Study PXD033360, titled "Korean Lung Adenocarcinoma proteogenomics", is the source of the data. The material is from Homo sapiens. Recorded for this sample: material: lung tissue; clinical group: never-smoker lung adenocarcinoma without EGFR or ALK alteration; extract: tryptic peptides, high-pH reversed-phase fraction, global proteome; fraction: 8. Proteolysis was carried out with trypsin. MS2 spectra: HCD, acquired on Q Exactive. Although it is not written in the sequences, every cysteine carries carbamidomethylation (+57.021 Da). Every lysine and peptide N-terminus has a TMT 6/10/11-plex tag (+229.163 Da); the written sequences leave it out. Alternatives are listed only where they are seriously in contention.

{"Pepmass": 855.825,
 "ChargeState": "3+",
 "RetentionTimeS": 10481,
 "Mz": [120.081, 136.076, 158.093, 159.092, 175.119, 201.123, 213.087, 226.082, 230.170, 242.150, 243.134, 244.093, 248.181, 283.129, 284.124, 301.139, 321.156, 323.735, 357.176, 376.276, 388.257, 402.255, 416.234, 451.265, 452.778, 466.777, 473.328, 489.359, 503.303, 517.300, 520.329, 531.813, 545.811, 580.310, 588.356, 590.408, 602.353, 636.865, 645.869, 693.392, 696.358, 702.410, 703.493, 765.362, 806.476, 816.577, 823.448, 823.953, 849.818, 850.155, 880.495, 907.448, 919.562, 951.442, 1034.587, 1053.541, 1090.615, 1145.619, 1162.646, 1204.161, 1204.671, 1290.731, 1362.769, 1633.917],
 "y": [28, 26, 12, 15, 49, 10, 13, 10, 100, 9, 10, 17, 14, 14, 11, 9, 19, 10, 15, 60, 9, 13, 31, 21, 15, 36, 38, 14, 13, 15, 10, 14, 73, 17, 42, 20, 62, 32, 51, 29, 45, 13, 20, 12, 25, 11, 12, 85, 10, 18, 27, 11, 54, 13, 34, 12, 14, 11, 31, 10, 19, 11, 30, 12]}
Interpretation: SKEETGISLQDLLLEIYR
How sure: 99%
PTMs: only the fixed ones; Molecular formula: C109[13C]8H195N25[15N]2O36; Calculated mass: 2564.4467 Da; Explained intensity: 64%; Backbone bonds with an ion: 14 of 17; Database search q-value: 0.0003; Source protein: Serine-protein kinase ATM (ATM, Q13315); Taxon: Homo sapiens; Observed mass: 2564.453 Da; Order taken from the database: S1-E3, I16-Y17
What each peak is:
136.08,imm Y
158.09,y1-NH3+
175.12,y1+
201.12,int(IS)
230.17,tag ion
242.15,int(LQ)
243.13,int(LE)
244.09,int(QD)
321.16,y2-NH3+
357.18,int(LQD)
402.26,b3++
451.27,y3+
466.78,b4++
517.30,b5++
545.81,b6++
580.31,y4+
602.35,b7++
636.87,b8-H2O++
645.87,b8++
693.39,y5+
702.41,b9++
806.48,y6+
823.95,b11++
849.82,parent-H2O+++
850.16,parent-NH3+++
880.50,b12++
919.56,y7+
1034.59,y8+
1090.62,b6+
1145.62,y9-NH3+
1162.65,y9+
1290.73,b8+
1362.77,y11+
1633.92,y14+